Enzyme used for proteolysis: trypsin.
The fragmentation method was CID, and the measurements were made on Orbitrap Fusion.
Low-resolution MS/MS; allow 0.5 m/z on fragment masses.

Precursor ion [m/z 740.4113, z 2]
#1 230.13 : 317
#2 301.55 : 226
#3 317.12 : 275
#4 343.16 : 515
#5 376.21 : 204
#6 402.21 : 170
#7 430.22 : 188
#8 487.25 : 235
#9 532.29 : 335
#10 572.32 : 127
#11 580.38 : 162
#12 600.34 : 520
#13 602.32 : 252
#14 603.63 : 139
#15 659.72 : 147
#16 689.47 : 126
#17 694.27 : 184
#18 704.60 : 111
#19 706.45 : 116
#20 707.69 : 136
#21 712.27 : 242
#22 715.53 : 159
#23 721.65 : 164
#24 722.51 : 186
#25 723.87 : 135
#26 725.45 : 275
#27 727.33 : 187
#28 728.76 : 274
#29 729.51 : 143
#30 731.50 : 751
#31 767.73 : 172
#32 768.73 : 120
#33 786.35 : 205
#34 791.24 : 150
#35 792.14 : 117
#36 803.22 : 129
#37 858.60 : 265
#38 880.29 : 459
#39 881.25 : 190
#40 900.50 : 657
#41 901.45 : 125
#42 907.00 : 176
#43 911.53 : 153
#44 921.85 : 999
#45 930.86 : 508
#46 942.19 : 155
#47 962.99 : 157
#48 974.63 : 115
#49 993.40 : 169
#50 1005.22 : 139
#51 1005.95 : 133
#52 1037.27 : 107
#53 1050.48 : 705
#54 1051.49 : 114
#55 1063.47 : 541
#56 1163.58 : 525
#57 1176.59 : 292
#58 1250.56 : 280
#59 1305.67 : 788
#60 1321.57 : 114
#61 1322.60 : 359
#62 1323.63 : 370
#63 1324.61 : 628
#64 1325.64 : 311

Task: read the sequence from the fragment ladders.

The 2+ precursor ion, m/z 740.4113, has neutral mass 1478.808 Da.

The y ions, taken from the C-terminus, build up from water plus a proton (19.018):
y 580.38: +561.36 = a stretch of undetermined residues
y 694.27: +113.89 = N
y 880.29: +186.02 = W
y 993.40: +113.11 = L/I
y 1050.48: +57.08 = G
y 1163.58: +113.10 = L/I
Delta (MH+ - last y): 316.24 = S with the terminal +229.16

The b series is read from the N-terminus and starts from a proton (1.007):
b1 317.12: +316.11 = S with the terminal +229.16
b2 430.22: +113.10 = L/I
b3 487.25: +57.03 = G
b4 600.34: +113.09 = L/I
b5 786.35: +186.01 = W
b6 900.50: +114.15 = N
b7 1063.47: +162.97 = Y
b8 1176.59: +113.12 = L/I
b9 1305.67: +129.08 = E
Mass difference, last b ion to MH+ minus H2O: 156.13 = R

The peptide that matches is (tmt)-SIGLWNYIER, with a calculated mass of 1478.808 Da. The ladders do not distinguish L from I.

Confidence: very strong
Annotation:
317.12 b1
402.21 a2
430.22 b2
487.25 b3
572.32 a4
580.38 y4
600.34 b4
694.27 y5
731.50 prec-H2O(2+)
786.35 b5
880.29 y6
881.25 y6 13C
900.50 b6
901.45 b6 13C
993.40 y7
1050.48 y8
1051.49 y8 13C
1063.47 b7
1163.58 y9
1176.59 b8
1305.67 b9